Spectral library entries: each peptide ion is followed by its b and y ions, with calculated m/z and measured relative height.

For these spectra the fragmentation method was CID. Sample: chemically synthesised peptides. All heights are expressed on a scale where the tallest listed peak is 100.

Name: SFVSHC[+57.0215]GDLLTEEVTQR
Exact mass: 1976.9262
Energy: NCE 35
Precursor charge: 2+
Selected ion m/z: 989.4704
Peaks
(303.178,1) (y2)
(334.176,1) (b3)
(404.225,14) (y3)
(421.208,1) (b4)
(503.294,16) (y4)
(558.267,13) (b5)
(558.761,3) (b10(2+))
(609.285,2) (b11(2+))
(632.336,26) (y5)
(673.806,1) (b12(2+))
(710.840,1) (y12(2+))
(718.298,23) (b6)
(761.379,26) (y6)
(775.319,5) (b7)
(779.370,55) (y13(2+))
(787.861,2) (b14(2+))
(822.886,65) (y14(2+))
(862.427,76) (y7)
(872.420,27) (y15(2+))
(890.346,47) (b8)
(945.954,5) (y16(2+))
(975.511,48) (y8)
(1003.430,16) (b9)
(1088.595,72) (y9)
(1116.514,37) (b10)
(1203.622,16) (y10)
(1217.562,7) (b11)
(1260.643,92) (y11)
(1346.604,13) (b12)
(1420.674,100) (y12)
(1475.647,14) (b13)
(1557.733,14) (y13)
(1574.716,15) (b14)
(1644.765,14) (y14)
(1675.763,3) (b15)
(1803.822,5) (b16)

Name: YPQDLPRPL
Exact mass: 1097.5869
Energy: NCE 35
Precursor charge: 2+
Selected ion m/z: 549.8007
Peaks
(229.155,5) (y2)
(241.658,2) (y4(2+))
(261.123,7) (b2)
(385.256,4) (y3)
(389.182,3) (b3)
(419.743,9) (y7(2+))
(435.727,2) (b7(2+))
(468.269,100) (y8(2+))
(482.309,48) (y4)
(484.253,4) (b8(2+))
(504.209,14) (b4)
(595.393,21) (y5)
(617.293,11) (b5)
(710.420,23) (y6)
(838.478,24) (y7)
(870.447,5) (b7)
(935.531,2) (y8)

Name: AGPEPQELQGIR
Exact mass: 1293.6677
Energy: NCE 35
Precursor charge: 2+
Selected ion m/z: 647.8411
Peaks
(226.119,2) (b3)
(345.224,7) (y3)
(355.161,15) (b4)
(470.764,20) (y8(2+))
(473.283,7) (y4)
(580.273,2) (b6)
(583.812,63) (y10(2+))
(586.367,6) (y5)
(612.323,8) (y11(2+))
(709.315,3) (b7)
(715.410,6) (y6)
(822.399,4) (b8)
(843.468,3) (y7)
(940.521,100) (y8)
(950.458,5) (b9)
(1069.564,2) (y9)
(1120.563,5) (b11)

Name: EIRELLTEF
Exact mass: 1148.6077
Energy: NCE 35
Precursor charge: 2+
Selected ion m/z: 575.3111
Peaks
(166.086,11) (y1)
(243.134,2) (b2)
(295.129,22) (y2)
(377.727,6) (b6(2+))
(396.177,40) (y3)
(399.235,10) (b3)
(428.250,9) (b7(2+))
(492.772,100) (b8(2+))
(509.261,17) (y4)
(510.790,3) (y8(2+))
(528.278,5) (b4)
(622.345,2) (y5)
(641.362,19) (b5)
(751.387,5) (y6)
(754.446,73) (b6)
(855.493,61) (b7)
(907.488,7) (y7)
(984.536,55) (b8)

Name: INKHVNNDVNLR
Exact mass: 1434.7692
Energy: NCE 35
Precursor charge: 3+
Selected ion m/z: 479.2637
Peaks
(175.119,2) (y1)
(228.134,5) (b2)
(288.203,3) (y2)
(296.682,2) (b5(2+))
(353.703,6) (b6(2+))
(356.229,1) (b3)
(365.696,1) (y6(2+))
(402.246,31) (y3)
(410.725,4) (b7(2+))
(422.717,6) (y7(2+))
(468.238,55) (b8(2+))
(472.251,6) (y8(2+))
(493.288,2) (b4)
(501.314,29) (y4)
(517.773,7) (b9(2+))
(540.781,31) (y9(2+))
(574.794,1) (b10(2+))
(592.357,6) (b5)
(604.828,34) (y10(2+))
(616.341,13) (y5)
(631.336,2) (b11(2+))
(661.850,100) (y11(2+))
(706.399,2) (b6)
(730.384,12) (y6)
(844.427,6) (y7)
(943.496,3) (y8)
(1080.554,3) (y9)

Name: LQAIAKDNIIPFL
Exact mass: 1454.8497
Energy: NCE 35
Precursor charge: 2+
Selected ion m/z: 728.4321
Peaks
(242.150,1) (b2)
(279.170,3) (y2)
(313.187,2) (b3)
(370.719,2) (b7(2+))
(376.223,52) (y3)
(489.307,8) (y4)
(497.308,1) (b5)
(589.351,2) (b11(2+))
(662.885,6) (b12(2+))
(959.556,2) (y8)
(967.557,12) (b9)
(1030.593,5) (y9)
(1080.641,100) (b10)
(1143.677,2) (y10)
(1214.714,4) (y11)

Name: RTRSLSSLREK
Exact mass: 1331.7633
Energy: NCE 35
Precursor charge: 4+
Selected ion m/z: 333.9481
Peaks
(129.582,5) (b2(2+))
(147.113,7) (y1)
(207.632,5) (b3(2+))
(240.473,2) (y6(3+))
(251.148,4) (b4(2+))
(258.156,4) (b2)
(307.690,9) (b5(2+))
(316.690,4) (y5(2+))
(351.206,7) (b6(2+))
(353.212,32) (b9(3+))
(359.212,12) (y9(3+))
(360.206,7) (y6(2+))
(392.895,2) (y10(3+))
(394.722,29) (b7(2+))
(396.227,100) (b10(3+))
(414.257,4) (b3)
(416.748,4) (y7(2+))
(432.257,4) (y3)
(451.264,5) (b8(2+))
(460.264,5) (y8(2+))

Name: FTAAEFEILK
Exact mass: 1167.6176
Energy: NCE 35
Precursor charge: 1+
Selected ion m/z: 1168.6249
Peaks
(373.281,10) (y3)
(391.198,5) (b4)
(502.324,38) (y4)
(520.240,15) (b5)
(649.392,83) (y5)
(667.309,14) (b6)
(778.435,87) (y6)
(796.351,60) (b7)
(849.472,26) (y7)
(909.435,100) (b8)
(920.509,30) (y8)
(1021.556,7) (y9)
(1022.519,43) (b9)

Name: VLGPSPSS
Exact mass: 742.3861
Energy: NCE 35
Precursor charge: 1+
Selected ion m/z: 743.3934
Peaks
(290.135,28) (y3)
(377.167,4) (y4)
(454.266,16) (b5)
(474.219,19) (y5)
(531.241,100) (y6)
(551.319,3) (b6)
(638.351,19) (b7)
(644.325,8) (y7)